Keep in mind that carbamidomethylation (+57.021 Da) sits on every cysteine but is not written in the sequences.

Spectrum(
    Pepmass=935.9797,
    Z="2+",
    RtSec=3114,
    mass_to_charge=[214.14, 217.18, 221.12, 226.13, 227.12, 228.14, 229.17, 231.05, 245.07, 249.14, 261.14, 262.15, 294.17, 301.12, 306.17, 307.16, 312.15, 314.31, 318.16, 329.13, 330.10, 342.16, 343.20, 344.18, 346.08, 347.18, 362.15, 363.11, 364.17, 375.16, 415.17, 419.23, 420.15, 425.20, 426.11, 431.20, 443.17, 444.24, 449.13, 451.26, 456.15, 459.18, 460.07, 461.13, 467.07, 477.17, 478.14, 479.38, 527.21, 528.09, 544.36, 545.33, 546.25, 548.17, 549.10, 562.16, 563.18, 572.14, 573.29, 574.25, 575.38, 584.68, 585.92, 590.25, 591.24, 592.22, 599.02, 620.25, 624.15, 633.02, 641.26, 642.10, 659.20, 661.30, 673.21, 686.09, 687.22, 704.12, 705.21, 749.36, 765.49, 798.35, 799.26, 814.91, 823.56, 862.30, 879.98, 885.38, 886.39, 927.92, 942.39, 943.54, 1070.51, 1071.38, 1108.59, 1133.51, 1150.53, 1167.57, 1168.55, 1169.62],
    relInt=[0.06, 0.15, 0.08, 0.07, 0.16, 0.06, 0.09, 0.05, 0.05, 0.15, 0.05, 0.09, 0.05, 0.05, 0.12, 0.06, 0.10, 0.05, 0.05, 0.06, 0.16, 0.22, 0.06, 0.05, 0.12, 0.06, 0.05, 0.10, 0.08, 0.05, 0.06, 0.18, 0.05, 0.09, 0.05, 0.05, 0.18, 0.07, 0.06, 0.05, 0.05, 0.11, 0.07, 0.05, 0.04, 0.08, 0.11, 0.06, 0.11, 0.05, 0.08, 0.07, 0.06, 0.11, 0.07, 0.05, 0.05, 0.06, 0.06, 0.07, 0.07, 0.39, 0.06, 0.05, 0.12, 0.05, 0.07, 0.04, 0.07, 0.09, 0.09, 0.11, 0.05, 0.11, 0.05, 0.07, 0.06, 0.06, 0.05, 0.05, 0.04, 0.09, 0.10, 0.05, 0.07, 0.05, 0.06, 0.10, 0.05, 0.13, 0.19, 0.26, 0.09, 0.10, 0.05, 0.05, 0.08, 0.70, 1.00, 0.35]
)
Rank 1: ILDTFNPQGSHLEIMR - firm, 99%
Modifications: none
Formula: C82H131N23O25S
Calculated monoisotopic mass: 1869.9407 Da
Mass error: +2.2 ppm
Share of listed intensity explained: 31%
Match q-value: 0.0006
From protein: Uncharacterized protein YxbB (yxbB, P46326)
Location: 139-154
Species: Bacillus subtilis
Stretches of unproven order: M15-R16
Peak identities:
y2: 306.17
y3: 419.23
y4: 548.17
y5: 661.30
y6: 798.35
y7: 885.38
y8: 942.39
y9: 1070.51
y10: 1167.57
y10++: 584.68
y11++: 641.26
b2: 227.12
b3: 342.16
b4: 443.17
b5: 590.25
y10-NH3: 1150.53
b4-H2O: 425.20
a4: 415.17
y3 iso1: 420.15
b4 iso1: 444.24
y7 iso1: 886.39

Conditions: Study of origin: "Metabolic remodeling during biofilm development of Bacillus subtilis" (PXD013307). Species of origin: Bacillus subtilis subsp. subtilis NCIB 3610 = ATCC 6051 = DSM 10. Recorded for this sample: strain: NCIB 3610; material: pellicle biofilm cells; time: 28 h. Protease: trypsin. Tandem mass spectra were obtained by HCD. Fragment masses are of low resolution, good to about 0.5 m/z.